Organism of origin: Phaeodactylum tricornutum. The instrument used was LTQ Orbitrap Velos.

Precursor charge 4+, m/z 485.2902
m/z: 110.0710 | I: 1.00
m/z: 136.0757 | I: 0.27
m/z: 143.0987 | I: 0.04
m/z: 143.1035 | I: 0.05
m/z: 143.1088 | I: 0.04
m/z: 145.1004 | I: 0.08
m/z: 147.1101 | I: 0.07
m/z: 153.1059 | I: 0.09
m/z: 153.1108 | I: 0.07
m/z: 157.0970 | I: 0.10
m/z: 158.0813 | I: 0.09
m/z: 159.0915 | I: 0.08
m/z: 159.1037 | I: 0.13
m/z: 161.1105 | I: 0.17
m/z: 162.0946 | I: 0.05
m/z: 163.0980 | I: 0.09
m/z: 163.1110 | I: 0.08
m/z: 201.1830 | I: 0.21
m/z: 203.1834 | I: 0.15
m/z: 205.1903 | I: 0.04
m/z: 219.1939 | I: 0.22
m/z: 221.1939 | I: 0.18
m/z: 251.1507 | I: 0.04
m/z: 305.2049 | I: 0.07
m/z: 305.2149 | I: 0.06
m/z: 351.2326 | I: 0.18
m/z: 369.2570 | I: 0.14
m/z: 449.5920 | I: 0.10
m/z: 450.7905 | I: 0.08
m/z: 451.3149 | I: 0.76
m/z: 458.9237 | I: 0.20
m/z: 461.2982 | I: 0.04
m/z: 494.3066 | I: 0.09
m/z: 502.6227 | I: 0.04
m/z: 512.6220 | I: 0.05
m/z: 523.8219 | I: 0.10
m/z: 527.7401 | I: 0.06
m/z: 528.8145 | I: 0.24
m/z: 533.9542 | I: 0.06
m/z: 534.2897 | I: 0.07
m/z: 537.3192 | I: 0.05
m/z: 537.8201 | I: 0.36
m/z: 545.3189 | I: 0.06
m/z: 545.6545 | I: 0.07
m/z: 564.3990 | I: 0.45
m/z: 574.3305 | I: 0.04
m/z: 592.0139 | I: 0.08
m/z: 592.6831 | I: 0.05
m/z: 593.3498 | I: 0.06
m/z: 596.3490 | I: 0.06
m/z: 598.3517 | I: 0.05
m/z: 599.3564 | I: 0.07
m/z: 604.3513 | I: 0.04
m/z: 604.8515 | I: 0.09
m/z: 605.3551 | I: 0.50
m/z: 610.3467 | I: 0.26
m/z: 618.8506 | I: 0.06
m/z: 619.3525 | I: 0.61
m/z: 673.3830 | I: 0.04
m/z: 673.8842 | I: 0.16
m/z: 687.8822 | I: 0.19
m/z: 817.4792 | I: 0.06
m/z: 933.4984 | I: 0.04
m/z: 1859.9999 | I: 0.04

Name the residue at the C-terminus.
K, lysine.

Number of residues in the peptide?
Residues: 8.

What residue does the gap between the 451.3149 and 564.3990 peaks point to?
Observed 113.0841, residue mass 113.0841, matched to leucine or isoleucine (L/I).

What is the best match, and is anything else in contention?
1. (itraq8)-K(itraq8)YSSYHIK(itraq8), 99%

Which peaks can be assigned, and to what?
{"immonium H": 110.0710, "y1": 451.3149, "b5^2": 619.3525, "y2": 564.3990, "b4^2": 537.8201, "immonium Y": 136.0757, "b5-H2O^2": 610.3467, "b4-H2O^2": 528.8145, "b6^3": 458.9237, "b6^2": 687.8822, "y3^2": 351.2326, "b1^2": 369.2570, "b3^2": 494.3066, "b2^2": 450.7905, "intact tag": 305.2149, "internal-HI": 251.1507}

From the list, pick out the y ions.
y1, y2 and y3.

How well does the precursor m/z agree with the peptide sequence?
Since the calculated m/z is 485.2948, the error works out to -9.6 ppm.

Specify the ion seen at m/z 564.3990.
m/z 564.3990 represents y2, namely the last 2 residues (IK), charge 1+.